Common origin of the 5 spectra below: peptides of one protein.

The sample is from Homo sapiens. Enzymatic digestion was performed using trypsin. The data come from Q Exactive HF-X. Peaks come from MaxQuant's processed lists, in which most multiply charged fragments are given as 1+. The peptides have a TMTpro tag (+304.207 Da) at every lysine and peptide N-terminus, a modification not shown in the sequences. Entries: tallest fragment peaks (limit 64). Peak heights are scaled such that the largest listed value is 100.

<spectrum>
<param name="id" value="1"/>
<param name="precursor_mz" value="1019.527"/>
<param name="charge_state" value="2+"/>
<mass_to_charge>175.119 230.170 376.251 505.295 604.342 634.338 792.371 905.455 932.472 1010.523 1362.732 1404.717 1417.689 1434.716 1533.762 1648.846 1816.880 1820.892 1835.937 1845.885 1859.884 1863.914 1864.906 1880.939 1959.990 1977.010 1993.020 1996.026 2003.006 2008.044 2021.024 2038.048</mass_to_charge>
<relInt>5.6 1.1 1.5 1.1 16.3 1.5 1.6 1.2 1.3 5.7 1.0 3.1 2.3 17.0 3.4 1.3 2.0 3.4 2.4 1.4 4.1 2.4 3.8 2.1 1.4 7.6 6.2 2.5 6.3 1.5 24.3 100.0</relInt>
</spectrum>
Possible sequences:
  AEETQRSVNDLTSQR, 0.99
Assigned peaks: 175.119 -> y1; 604.342 -> y5; 932.472 -> y8; 1404.717 -> y12; 1533.762 -> y13; 376.251 -> b1; 505.295 -> b2; 634.338 -> b3; 1434.716 -> b10; 1648.846 -> b12; 1417.689 -> b10-NH3; 1010.523 -> parent-H2O^2; 2038.048 -> parent

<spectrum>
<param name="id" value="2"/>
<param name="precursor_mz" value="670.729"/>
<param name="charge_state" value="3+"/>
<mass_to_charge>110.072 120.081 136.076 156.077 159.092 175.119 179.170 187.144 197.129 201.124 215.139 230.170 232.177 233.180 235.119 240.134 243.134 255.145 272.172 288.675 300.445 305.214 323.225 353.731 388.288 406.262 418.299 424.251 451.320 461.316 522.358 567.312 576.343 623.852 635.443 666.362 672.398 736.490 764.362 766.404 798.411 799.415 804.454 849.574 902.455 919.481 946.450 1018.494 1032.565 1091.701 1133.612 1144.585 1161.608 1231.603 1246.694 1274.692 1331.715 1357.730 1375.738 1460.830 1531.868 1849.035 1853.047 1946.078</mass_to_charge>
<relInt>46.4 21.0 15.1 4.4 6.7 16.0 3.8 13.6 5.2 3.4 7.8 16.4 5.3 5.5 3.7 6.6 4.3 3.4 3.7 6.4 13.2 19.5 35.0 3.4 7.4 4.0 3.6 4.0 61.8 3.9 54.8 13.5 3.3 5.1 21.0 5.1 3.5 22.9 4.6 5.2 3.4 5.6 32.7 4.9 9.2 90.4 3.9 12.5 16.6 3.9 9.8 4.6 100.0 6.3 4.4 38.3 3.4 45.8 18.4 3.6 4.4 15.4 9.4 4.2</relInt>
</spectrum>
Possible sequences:
  RDIDDLELTLAK, 0.99
Assigned peaks: 451.320 -> y1; 522.358 -> y2; 635.443 -> y3; 736.490 -> y4; 849.574 -> y5; 1091.701 -> y7; 461.316 -> b1; 576.343 -> b2; 288.675 -> b2^2; 804.454 -> b4; 919.481 -> b5; 1032.565 -> b6; 1161.608 -> b7; 1274.692 -> b8; 1375.738 -> b9; 1531.868 -> y11-H2O; 672.398 -> b3-NH3; 902.455 -> b5-NH3; 1144.585 -> b7-NH3; 1357.730 -> b9-H2O; 1133.612 -> a7; 1246.694 -> a8; 187.144 -> int LT-CO; 197.129 -> int LT-H2O; 215.139 -> int LT; 243.134 -> int LE; 305.214 -> whole tag

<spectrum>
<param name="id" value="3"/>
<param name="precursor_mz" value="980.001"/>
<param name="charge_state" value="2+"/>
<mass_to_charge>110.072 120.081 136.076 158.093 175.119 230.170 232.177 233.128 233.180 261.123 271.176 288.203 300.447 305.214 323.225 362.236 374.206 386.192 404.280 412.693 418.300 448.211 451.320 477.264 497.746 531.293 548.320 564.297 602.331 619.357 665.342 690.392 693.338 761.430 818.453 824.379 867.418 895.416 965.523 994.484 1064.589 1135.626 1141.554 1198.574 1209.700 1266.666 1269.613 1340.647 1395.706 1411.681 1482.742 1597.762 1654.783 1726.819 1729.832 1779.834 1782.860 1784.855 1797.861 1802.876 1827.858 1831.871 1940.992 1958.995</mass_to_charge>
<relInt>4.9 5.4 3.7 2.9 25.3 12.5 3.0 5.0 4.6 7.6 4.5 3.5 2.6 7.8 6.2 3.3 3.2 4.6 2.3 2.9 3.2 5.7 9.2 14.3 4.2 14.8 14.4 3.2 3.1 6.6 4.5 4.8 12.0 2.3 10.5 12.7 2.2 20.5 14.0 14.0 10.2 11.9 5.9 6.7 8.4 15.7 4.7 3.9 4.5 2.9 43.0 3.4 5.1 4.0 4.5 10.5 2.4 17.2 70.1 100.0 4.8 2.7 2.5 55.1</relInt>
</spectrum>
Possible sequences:
  GDSEMAVFGAAAPYLR, 0.99
Assigned peaks: 175.119 -> y1; 288.203 -> y2; 548.320 -> y4; 619.357 -> y5; 690.392 -> y6; 761.430 -> y7; 818.453 -> y8; 965.523 -> y9; 1064.589 -> y10; 1135.626 -> y11; 1266.666 -> y12; 1395.706 -> y13; 1482.742 -> y14; 1597.762 -> y15; 362.236 -> b1; 477.264 -> b2; 564.297 -> b3; 693.338 -> b4; 824.379 -> b5; 895.416 -> b6; 994.484 -> b7; 1141.554 -> b8; 1198.574 -> b9; 1269.613 -> b10; 1340.647 -> b11; 1411.681 -> b12; 158.093 -> y1-NH3; 271.176 -> y2-NH3; 531.293 -> y4-NH3; 602.331 -> y5-NH3; 665.342 -> a4; 867.418 -> a6; 1958.995 -> parent; 233.128 -> int PY-CO; 261.123 -> int PY; 374.206 -> int PYL; 120.081 -> immonium F; 136.076 -> immonium Y; 305.214 -> whole tag

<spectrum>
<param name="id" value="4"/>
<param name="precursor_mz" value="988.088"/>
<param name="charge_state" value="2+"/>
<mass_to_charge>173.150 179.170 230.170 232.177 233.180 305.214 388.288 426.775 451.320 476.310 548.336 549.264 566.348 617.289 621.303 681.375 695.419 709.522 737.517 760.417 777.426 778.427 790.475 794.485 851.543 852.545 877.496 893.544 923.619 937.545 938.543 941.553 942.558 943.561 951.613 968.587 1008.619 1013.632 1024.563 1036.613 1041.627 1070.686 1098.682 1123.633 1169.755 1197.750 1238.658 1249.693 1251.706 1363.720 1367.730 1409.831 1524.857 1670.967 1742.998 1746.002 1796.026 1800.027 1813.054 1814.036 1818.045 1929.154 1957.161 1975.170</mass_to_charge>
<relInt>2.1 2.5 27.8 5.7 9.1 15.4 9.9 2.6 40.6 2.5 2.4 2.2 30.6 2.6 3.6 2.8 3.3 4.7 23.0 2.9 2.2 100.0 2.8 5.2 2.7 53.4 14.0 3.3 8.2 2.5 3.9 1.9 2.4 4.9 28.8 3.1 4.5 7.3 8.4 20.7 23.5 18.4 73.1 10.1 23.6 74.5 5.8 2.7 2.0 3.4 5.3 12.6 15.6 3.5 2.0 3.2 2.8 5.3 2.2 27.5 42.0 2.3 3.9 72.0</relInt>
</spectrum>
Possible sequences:
  KDVFVPDDK, 0.99
Assigned peaks: 451.320 -> y1; 566.348 -> y2; 681.375 -> y3; 778.427 -> y4; 877.496 -> y5; 1024.563 -> y6; 1123.633 -> y7; 1238.658 -> y8; 737.517 -> b1; 852.545 -> b2; 951.613 -> b3; 1098.682 -> b4; 1197.750 -> b5; 1409.831 -> b7; 1524.857 -> b8; 548.336 -> y2-H2O; 760.417 -> y4-H2O; 709.522 -> a1; 923.619 -> a3; 1070.686 -> a4; 1169.755 -> a5; 1975.170 -> parent; 305.214 -> whole tag

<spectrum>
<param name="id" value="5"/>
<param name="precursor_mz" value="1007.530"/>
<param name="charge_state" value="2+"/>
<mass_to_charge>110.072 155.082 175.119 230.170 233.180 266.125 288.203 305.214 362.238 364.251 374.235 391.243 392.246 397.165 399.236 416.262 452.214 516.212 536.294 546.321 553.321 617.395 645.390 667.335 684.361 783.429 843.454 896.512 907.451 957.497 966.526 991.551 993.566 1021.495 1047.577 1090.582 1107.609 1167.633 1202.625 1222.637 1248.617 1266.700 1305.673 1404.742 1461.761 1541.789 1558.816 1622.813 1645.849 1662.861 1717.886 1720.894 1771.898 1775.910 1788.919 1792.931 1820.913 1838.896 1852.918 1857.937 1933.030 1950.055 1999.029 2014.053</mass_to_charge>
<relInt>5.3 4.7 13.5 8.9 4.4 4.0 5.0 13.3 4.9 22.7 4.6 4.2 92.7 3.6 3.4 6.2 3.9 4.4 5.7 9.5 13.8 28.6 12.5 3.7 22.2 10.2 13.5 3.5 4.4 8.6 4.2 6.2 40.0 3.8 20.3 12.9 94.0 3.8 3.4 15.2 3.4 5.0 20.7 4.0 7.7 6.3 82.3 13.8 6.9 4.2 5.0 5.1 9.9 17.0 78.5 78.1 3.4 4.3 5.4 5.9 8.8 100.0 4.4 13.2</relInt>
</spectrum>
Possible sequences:
  SPGVM[Oxidation]DNPLVMHQLR, 0.99
Assigned peaks: 175.119 -> y1; 288.203 -> y2; 416.262 -> y3; 553.321 -> y4; 684.361 -> y5; 783.429 -> y6; 896.512 -> y7; 993.566 -> y8; 1107.609 -> y9; 1222.637 -> y10; 1622.813 -> y14; 392.246 -> b1; 546.321 -> b3; 645.390 -> b4; 907.451 -> b6; 1021.495 -> b7; 399.236 -> y3-NH3; 536.294 -> y4-NH3; 667.335 -> y5-NH3; 1090.582 -> y9-NH3; 1305.673 -> y11-CH4SO; 1404.742 -> y12-CH4SO; 1461.761 -> y13-CH4SO; 1558.816 -> y14-CH4SO; 843.454 -> b6-CH4SO; 957.497 -> b7-CH4SO; 1167.633 -> b9-CH4SO; 1266.700 -> b10-CH4SO; 1662.861 -> b13-CH4SO; 364.251 -> a1; 617.395 -> a4; 2014.053 -> parent; 155.082 -> int PG; 266.125 -> int HQ; 397.165 -> int MHQ; 516.212 -> int PGVM[Oxidation]D; 110.072 -> immonium H; 305.214 -> whole tag

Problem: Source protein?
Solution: Myosin-7 (MYH7, P12883).